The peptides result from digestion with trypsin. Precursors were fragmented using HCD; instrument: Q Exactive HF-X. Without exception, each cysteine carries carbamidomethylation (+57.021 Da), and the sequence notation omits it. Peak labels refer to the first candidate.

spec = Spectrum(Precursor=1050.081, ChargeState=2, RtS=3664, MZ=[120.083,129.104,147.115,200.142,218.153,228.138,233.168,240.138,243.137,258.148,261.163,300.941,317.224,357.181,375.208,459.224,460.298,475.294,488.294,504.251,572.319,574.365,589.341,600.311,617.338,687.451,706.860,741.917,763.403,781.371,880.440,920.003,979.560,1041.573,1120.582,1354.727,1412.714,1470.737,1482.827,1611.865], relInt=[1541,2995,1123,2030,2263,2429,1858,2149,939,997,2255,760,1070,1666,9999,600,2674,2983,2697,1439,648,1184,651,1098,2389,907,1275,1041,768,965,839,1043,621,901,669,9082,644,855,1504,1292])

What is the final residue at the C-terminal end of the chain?
Lysine, i.e. K.

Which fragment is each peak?
147.115  y1
218.153  y2
317.224  y3
475.294  y5
574.365  y6
687.451  y7
979.560  y9
1354.727  y12
1482.827  y13
741.917  y13²⁺
1611.865  y14
920.003  y16²⁺
261.163  b2
375.208  b3
488.294  b4
617.338  b5
1412.714  b11
706.860  b11²⁺
763.403  b12²⁺
129.104  y1-H2O
200.142  y2-H2O
600.311  b5-NH3
233.168  a2
460.298  a4
589.341  a5
1041.573  p-NH3²⁺
228.138  int LN
240.138  int EK-H2O
243.137  int IE
258.148  int EK
357.181  int NIE
781.371  int PFMYEL
120.083  imm(F)

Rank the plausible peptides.
FLNIEKPFMYELVGTVAK
Chance of being right: 0.99
Lower-ranked matches: none in contention